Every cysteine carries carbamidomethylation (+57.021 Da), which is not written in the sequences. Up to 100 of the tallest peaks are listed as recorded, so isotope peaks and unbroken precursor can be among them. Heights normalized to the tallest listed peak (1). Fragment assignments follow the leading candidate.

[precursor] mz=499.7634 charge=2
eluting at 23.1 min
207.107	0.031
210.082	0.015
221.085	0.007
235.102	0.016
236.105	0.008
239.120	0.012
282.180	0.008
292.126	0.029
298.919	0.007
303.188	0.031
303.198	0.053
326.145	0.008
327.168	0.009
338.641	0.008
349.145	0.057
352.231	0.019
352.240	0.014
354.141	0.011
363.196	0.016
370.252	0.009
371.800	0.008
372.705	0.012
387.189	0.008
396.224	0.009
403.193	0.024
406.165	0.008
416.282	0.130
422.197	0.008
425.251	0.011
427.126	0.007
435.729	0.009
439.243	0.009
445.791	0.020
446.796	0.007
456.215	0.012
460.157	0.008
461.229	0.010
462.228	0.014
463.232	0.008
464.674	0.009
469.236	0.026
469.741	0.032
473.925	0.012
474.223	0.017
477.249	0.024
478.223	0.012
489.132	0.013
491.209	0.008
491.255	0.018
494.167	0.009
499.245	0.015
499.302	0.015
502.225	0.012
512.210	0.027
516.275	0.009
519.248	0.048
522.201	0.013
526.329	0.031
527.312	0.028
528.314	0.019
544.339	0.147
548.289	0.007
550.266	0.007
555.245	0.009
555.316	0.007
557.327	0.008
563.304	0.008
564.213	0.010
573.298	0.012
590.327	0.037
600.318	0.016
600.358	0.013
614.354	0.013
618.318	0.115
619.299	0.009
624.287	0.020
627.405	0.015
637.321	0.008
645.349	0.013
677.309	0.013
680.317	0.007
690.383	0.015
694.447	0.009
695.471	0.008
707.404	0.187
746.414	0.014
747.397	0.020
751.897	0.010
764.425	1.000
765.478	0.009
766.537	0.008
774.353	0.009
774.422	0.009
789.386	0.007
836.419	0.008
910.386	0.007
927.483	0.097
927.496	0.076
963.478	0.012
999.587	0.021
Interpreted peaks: 303.198 is y3 +GVK; 416.282 is y4 +L; 544.339 is y5 +Q; 707.404 is y6 +Y; 764.425 is y7 +G; 927.496 is y8 +Y; 235.102 is b2 +AY; 292.126 is b3 +G; 527.312 is y5-NH3; 690.383 is y6-NH3; 747.397 is y7-NH3; 207.107 is a2; 491.255 is precursor-NH3 2+; 349.145 is internal GYQ; 462.228 is internal GYQL; 512.210 is internal YGYQ; 463.232 is internal GYQL iso1; 528.314 is y5-NH3 iso1
Putative peptide: AYGYQLGVK (0.99)
PTMs: none | Formula: C47H71N11O13 | Theoretical neutral mass: 997.5233 Da | Precursor mass error: -11.0 ppm | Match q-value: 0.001 | Precursor neutral mass: 997.512 Da | Stretches of unproven order: G7-K9

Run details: Protein cleavage by trypsin.